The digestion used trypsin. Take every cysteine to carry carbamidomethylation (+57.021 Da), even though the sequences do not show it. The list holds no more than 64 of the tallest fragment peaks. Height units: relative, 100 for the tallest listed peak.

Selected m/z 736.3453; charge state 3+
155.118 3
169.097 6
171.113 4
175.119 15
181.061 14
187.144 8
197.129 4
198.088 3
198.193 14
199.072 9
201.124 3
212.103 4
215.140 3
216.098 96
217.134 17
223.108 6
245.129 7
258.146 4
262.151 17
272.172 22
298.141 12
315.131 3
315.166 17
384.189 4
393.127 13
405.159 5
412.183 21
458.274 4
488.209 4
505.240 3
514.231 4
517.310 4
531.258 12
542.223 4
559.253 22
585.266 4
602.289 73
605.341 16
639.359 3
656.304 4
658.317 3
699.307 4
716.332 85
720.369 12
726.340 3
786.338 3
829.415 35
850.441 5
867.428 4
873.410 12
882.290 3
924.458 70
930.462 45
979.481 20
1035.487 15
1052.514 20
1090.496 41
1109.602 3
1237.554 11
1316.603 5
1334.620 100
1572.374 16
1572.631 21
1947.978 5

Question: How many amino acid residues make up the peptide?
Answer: 19 residues.

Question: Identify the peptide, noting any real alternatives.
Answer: SQVPAENFPFCTINPNESR 99%

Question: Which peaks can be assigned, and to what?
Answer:
| m/z | ion |
|---|---|
| 175.119 | y1 |
| 262.151 | y2 |
| 505.240 | y4 |
| 602.289 | y5 |
| 716.332 | y6 |
| 829.415 | y7 |
| 930.462 | y8 |
| 1090.496 | y9 |
| 1237.554 | y10 |
| 1334.620 | y11 |
| 216.098 | b2 |
| 315.166 | b3 |
| 726.340 | b7 |
| 873.410 | b8 |
| 488.209 | y4-NH3 |
| 585.266 | y5-NH3 |
| 699.307 | y6-NH3 |
| 1316.603 | y11-H2O |
| 198.088 | b2-H2O |
| 199.072 | b2-NH3 |
| 298.141 | b3-NH3 |
| 169.097 | internal-PA |
| 187.144 | internal-TI-CO |
| 197.129 | internal-VP |
| 212.103 | internal-NP |
| 215.140 | internal-TI |
| 217.134 | internal-FP-CO |
| 245.129 | internal-FP |
| 315.131 | internal-AEN |
| 405.159 | internal-PFC |
| 412.183 | internal-PAEN |
| 559.253 | internal-PAENF |
| 656.304 | internal-PAENFP |